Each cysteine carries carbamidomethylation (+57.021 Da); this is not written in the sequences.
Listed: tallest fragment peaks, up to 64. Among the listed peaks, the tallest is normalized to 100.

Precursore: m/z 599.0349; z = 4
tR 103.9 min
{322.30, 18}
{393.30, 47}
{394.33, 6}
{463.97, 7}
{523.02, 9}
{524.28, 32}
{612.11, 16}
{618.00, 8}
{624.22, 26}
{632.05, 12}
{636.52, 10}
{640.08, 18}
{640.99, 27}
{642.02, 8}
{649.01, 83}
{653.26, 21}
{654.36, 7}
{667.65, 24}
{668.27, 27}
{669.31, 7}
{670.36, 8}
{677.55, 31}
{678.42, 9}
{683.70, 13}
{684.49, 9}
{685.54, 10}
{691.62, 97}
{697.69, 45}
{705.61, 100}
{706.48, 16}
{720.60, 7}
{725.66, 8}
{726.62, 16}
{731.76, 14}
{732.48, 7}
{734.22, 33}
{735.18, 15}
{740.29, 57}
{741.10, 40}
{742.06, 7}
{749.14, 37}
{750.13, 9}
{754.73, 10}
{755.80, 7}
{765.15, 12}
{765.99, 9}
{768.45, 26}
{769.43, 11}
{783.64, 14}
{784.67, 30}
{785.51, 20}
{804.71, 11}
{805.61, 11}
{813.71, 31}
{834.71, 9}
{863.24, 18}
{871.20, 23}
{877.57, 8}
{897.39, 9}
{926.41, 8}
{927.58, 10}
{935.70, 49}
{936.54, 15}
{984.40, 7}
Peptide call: SDM[Oxidation]THARPALTVLSEDEMAFR [probable, 95%]
PTMs: oxidation on M3
Calculated monoisotopic mass: 2392.1151 Da
Precursor mass error: -1.9 ppm
Explained intensity: 46%
Bond coverage: 8 of 20
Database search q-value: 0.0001
From protein: Short/branched chain specific acyl-CoA dehydrogenase, mitochondrial (Bd1973, Q6MLN4)
Observed mass: 2392.110 Da
Fragment assignments: y2 at 322.30, y3 at 393.30, y4 at 524.28, y5 at 653.26, y6 at 768.45, y7 at 897.39, y8 at 984.40, b12 2+ at 649.01, b13 2+ at 705.61, b14 2+ at 749.14, b15 2+ at 813.71, b16 2+ at 871.20, b17 2+ at 935.70, b19 3+ at 691.62, y13-H2O 2+ at 732.48, b17-H2O 2+ at 926.41, y3 13C at 394.33, y5 13C at 654.36, y6 13C at 769.43

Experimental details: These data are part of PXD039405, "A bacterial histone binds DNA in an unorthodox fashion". Proteins were digested with trypsin. The fragments were produced by CID. Low-resolution MS/MS; allow 0.5 m/z on fragment masses.